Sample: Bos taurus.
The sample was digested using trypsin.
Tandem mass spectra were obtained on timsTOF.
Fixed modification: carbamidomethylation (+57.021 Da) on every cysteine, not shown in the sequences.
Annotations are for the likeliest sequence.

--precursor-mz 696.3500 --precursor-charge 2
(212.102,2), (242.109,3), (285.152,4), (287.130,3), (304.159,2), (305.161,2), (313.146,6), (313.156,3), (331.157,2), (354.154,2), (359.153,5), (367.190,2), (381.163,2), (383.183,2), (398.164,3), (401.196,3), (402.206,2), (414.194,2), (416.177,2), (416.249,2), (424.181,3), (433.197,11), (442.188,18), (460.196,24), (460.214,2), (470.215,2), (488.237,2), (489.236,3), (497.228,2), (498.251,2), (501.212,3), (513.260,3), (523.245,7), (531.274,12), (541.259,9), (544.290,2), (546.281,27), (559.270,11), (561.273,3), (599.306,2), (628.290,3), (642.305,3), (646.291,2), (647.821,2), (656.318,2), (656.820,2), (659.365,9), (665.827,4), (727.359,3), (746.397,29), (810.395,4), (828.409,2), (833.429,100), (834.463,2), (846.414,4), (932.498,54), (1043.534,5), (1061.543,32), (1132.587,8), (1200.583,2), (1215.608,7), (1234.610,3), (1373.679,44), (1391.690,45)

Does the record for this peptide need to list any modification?
Modifications to report: none.

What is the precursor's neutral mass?
Subtract 1.00728 from the m/z and multiply the result by 2: 1390.685 Da.

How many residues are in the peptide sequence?
Peptide length = 13 residues.

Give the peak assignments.
304.159 is y2; 433.197 is y3; 546.281 is y4; 659.365 is y5; 746.397 is y6; 833.429 is y7; 932.498 is y8; 1061.543 is y9; 531.274 is y9++; 1132.587 is y10; 331.157 is b4; 460.196 is b5; 559.270 is b6; 646.291 is b7; 846.414 is b9; 287.130 is y2-NH3; 416.177 is y3-NH3; 1043.534 is y9-H2O; 1215.608 is y11-H2O; 242.109 is b3-H2O; 313.146 is b4-H2O; 442.188 is b5-H2O; 541.259 is b6-H2O; 628.290 is b7-H2O; 828.409 is b9-H2O; 1391.690 is prec; 359.153 is internal GTAE; 401.196 is internal TAEV

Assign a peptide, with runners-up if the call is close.
TGTAEVSSILEER [firm]